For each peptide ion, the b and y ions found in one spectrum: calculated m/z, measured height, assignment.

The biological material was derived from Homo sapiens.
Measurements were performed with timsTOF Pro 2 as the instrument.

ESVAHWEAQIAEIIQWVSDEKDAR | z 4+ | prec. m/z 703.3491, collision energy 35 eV
217.0819/464 b2
246.1561/587 y2
316.1503/80 b3
361.1830/413 y3
410.6934/449 y7^2
455.7063/203 b8^2
460.2276/181 y8^2
489.2780/275 y4
519.7356/210 b9^2
524.2463/72 b5
553.2673/420 y9^2
576.2776/1000 b10^2
617.2966/188 y10^2
618.3206/181 y5
673.8386/72 y11^2
710.3256/196 b6
730.3806/159 y12^2
733.3475/457 y6
794.9019/246 y13^2
820.3795/427 y7
830.4205/326 y14^2
839.3682/174 b7
910.4053/558 b8
919.4479/413 y8
1038.4640/442 b9
1105.5272/420 y9
1151.5480/80 b10
1161.5555/159 b20^2
1233.5858/355 y10
1346.6699/94 y11
1351.6277/72 b12

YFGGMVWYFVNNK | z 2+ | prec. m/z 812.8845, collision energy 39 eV
311.1390/481 b2
368.1605/692 b3
375.1987/414 y3
425.1819/414 b4
474.2671/106 y4
556.2224/1000 b5
621.3355/635 y5
655.2908/279 b6
784.3988/721 y6
841.3702/721 b7
970.4781/827 y7
1069.5465/365 y8
1151.5020/212 b9
1200.5870/125 y9
1257.6085/106 y10
1314.6300/433 y11

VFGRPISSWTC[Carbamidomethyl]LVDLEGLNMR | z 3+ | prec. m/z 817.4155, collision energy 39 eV
420.2024/484 y3
533.2864/172 y4
590.3079/797 y5
646.3162/984 b11^2
719.3505/156 y6
757.4355/500 b7
832.4346/828 y7
947.4615/516 y8
947.4635/1000 y16^2
1030.5469/156 b9
1046.5299/562 y9
1159.6140/578 y10
1291.6252/375 b11
1404.7092/172 b12

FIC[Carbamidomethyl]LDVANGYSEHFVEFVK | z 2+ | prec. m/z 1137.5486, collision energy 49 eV
261.1598/625 b2
393.2496/1000 y3
421.1904/271 b3
522.2922/229 y4
534.2745/771 b4
621.3607/208 y5
649.3014/667 b5
748.3698/646 b6
768.4291/250 y6
933.4499/479 b8
1121.5626/208 y9
1153.5347/958 b10
1341.6473/771 y11
1455.6903/542 y12
1506.6682/208 b13
1526.7274/917 y13

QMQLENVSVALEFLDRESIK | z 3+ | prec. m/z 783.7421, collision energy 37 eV
260.1064/391 b2
316.6899/750 y5^2
347.2289/219 y3
388.1649/977 b3
476.2715/164 y4
501.2490/328 b4
504.2797/727 y8^2
568.8010/875 y9^2
625.3430/94 y10^2
630.2916/539 b5
632.3726/453 y5
660.8615/555 y11^2
710.3958/539 y12^2
747.3995/531 y6
753.9117/1000 y13^2
803.4460/602 y14^2
860.4674/156 y15^2
860.4836/633 y7
924.9887/508 y16^2
981.5308/688 y17^2
1007.5520/547 y8
1045.5148/562 b18^2
1045.5601/664 y18^2
1100.5405/86 b10
1111.0803/320 y19^2
1136.5946/516 y9
1213.6245/523 b11
1249.6787/78 y10
1320.7158/359 y11
1342.6671/172 b12
1419.7842/352 y12
1506.8163/531 y13

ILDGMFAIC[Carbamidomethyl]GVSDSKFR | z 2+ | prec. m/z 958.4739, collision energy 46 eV
399.2238/541 b4
530.2643/112 b5
537.3143/245 y4
739.3734/214 y6
748.3698/245 b7
1055.4939/765 y9
1168.5779/1000 y10
1239.6150/235 y11
1386.6835/102 y12

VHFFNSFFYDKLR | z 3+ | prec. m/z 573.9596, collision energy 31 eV
237.1346/764 b2
347.6978/375 y5^2
366.6768/167 b6^2
384.2030/389 b3
416.2980/569 y3
440.2110/486 b7^2
531.3250/556 y4
595.3036/736 y9^2
645.3143/597 b5
694.3882/708 y5
742.3721/153 y11^2
841.4567/1000 y6
879.4148/153 b7
988.5251/708 y7
1075.5571/139 y8
1189.6000/139 y9

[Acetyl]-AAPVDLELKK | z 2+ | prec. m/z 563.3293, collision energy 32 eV
275.2078/566 y2
282.1448/290 b3
388.2918/355 y3
496.2402/592 b5
517.3344/697 y4
609.3243/290 b6
630.4185/697 y5
745.4454/671 y6
844.5139/290 y7
941.5666/1000 y8
1012.6037/434 y9

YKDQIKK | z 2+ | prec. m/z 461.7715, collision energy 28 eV
275.2078/972 y2
292.1656/465 b2
516.3504/324 y4
631.3774/704 y5
759.4723/1000 y6

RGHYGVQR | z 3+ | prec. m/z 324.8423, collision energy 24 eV
351.1888/949 b3
459.2674/407 y4
514.2521/186 b4
571.2736/424 b5
622.3307/458 y5
670.3420/1000 b6

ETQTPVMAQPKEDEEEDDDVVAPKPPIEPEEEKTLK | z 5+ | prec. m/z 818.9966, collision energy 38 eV
359.1561/120 b3
361.2445/157 y3
460.2038/410 b4
487.2637/614 y8^2
489.3395/832 y4
551.7850/1000 y9^2
618.3821/253 y5
656.3250/590 b6
705.3798/711 y12^2
747.4247/241 y6
787.3655/650 b7
817.9536/518 y14^2
853.4722/446 y15^2
903.0064/699 y16^2
952.5406/603 y17^2
973.5201/434 y8
986.4612/325 b9
1010.0541/277 y18^2
1094.4471/578 b19^2
1102.5626/277 y9
1125.0811/578 y20^2
1189.6023/374 y21^2
1211.6089/446 b11
1409.7522/313 y12
1455.6785/626 b13
1504.7272/506 y26^2

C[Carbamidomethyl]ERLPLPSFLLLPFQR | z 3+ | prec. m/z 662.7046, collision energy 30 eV
450.2459/597 y3
547.2987/672 y4
550.7815/582 b9^2
607.3235/702 b10^2
660.3828/179 y5
663.8655/343 b11^2
769.4025/896 b6
773.4669/672 y6
953.4873/164 b8
1100.5558/179 b9
1120.6514/149 y9
1213.6398/179 b10
1217.7041/328 y10
1326.7239/1000 b11